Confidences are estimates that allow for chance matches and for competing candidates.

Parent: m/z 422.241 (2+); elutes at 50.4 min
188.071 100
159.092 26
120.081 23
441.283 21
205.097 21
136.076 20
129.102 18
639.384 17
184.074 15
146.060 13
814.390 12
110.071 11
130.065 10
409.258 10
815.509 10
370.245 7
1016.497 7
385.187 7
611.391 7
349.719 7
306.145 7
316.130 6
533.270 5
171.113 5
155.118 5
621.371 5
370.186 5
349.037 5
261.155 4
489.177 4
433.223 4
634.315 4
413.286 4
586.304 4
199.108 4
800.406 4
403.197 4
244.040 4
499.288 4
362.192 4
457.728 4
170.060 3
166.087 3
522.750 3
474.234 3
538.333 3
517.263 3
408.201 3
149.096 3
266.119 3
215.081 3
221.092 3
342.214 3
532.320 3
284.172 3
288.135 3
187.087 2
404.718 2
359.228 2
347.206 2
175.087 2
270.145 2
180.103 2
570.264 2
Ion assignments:
  159.092 imm. W
  187.087 y1-H2O
  205.097 y1
  261.155 b6-NH3^2
  270.145 internal-APT
  288.135 y2-H2O
  306.145 y2
  370.245 b4
  385.187 y3-H2O
  403.197 y3
  413.286 a5
  441.283 b5
  474.234 y4
  538.333 b6
  611.391 a7
  621.371 b7-H2O
  639.384 b7
Interpretation: KAAVAPTW - confident
Modified residues: none
Molecular formula: C40H62N10O10
Bond coverage: 4 of 7

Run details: Origin (species): Homo sapiens. Which protease was used? None; the peptides were measured undigested. The data come from Orbitrap Ascend.